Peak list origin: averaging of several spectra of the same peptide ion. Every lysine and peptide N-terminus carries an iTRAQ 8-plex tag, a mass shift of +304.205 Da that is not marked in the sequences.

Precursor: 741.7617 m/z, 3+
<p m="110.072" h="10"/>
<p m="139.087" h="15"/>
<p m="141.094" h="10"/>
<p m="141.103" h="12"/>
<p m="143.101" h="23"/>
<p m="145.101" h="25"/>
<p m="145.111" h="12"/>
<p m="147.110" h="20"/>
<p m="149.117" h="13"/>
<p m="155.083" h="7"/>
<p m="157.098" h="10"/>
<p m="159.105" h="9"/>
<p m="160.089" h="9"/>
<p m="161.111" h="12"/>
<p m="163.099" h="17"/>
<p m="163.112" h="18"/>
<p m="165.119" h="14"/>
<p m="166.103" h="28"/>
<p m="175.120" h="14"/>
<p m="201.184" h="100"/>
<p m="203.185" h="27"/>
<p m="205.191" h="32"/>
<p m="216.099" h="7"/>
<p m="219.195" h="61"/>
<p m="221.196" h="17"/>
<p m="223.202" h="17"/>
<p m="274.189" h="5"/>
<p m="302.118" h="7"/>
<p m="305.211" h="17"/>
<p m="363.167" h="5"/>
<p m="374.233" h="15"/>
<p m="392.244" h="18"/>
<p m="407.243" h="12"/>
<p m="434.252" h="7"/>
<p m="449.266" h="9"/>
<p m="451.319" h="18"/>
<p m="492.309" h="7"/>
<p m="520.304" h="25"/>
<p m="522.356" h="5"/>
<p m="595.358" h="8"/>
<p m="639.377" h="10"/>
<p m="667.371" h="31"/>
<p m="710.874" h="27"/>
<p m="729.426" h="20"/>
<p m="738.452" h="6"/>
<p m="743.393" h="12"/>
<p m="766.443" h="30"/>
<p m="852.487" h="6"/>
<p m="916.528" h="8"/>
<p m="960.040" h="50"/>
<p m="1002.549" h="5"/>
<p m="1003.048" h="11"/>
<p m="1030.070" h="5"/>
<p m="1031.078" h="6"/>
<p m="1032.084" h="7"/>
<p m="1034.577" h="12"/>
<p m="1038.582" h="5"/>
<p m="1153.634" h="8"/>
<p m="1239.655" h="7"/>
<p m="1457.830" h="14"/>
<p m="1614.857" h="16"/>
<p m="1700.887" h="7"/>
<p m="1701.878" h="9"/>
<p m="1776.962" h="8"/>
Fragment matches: 451.319 -> y1 +K; 522.356 -> y2 +A; 1034.577 -> y7; 1457.830 -> y11; 729.426 -> y11(2+); 852.487 -> y13(2+) +FV; 916.528 -> y15(2+) +GA; 392.244 -> b1 +S; 449.266 -> b2 +G; 520.304 -> b3 +A; 667.371 -> b4 +F; 766.443 -> b5 +V; 595.358 -> b9(2+); 492.309 -> a3; 639.377 -> a4; 738.452 -> a5; 305.211 -> tag ion
Shortlist:
1. SGAFVPGIRPGEQTAK (0.99)
Modifications: only the fixed ones | Formula: C85[13C]14H163N27[15N]2O28 | Bonds covered: 8 of 15 | Protein match: Protein translocase subunit SecY (secY, P0AGA2) | Protein positions: 349-364 | Taxon: Escherichia coli | Residues the ladder does not order: P6-R9, P10-T14

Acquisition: The sample was sourced from Escherichia coli. Peptide fragmentation: HCD.